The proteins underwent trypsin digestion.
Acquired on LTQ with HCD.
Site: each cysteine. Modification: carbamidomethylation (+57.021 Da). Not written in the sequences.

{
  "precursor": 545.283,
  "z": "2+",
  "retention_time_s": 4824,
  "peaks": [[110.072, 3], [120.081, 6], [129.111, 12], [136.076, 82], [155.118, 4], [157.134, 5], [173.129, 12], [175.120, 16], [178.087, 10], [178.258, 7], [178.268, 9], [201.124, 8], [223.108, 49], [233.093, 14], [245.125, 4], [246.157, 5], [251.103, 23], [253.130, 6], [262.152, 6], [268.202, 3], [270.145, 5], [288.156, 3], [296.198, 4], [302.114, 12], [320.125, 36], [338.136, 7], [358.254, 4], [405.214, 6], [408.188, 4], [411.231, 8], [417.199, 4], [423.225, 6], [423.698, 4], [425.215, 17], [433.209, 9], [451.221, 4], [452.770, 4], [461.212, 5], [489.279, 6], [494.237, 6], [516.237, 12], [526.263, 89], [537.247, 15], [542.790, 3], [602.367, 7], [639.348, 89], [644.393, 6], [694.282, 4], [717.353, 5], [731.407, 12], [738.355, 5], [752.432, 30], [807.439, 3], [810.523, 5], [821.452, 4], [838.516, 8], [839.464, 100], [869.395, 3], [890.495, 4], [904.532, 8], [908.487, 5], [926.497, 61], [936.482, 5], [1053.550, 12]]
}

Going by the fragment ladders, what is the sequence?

The uncharged mass of the precursor at m/z 545.283 (2+) is 1088.551 Da.

Starting from water plus a proton (19.018), the y series reads from the C-terminus:
y1 175.120: +156.102 = R
y2 262.152: +87.032 = S
y3 425.215: +163.063 = Y
y4 526.263: +101.048 = T
y5 639.348: +113.085 = L/I
y6 752.432: +113.084 = L/I
y7 839.464: +87.032 = S
y8 926.497: +87.033 = S
Gap between the last y ion and the whole peptide (MH+): 163.06 = Y

b ladder from the N-terminus, baseline proton = 1.007:
b2 251.103: +250.096 = maybe S + Y; order not shown
b3 338.136: +87.033 = S
b4 451.221: +113.085 = L/I

The spectrum matches YSSLITYSR, whose calculated mass is 1088.550 Da. Telling L from I takes more than these masses.

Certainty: almost certain
Interpreted peaks: 175.120 is y1 +R; 262.152 is y2 +S; 425.215 is y3 +Y; 526.263 is y4 +T; 639.348 is y5 +I; 752.432 is y6 +L; 839.464 is y7 +S; 926.497 is y8 +S; 251.103 is b2 +YS; 338.136 is b3 +S; 451.221 is b4 +L; 245.125 is y2-NH3; 408.188 is y3-NH3; 821.452 is y7-H2O; 411.231 is y7-H2O^2+; 908.487 is y8-H2O; 233.093 is b2-H2O; 320.125 is b3-H2O; 433.209 is b4-H2O; 223.108 is a2; 423.225 is a4; 173.129 is internal-SL-CO; 201.124 is internal-SL; 270.145 is internal-SSL-H2O; 288.156 is internal-SSL; 136.076 is Y immonium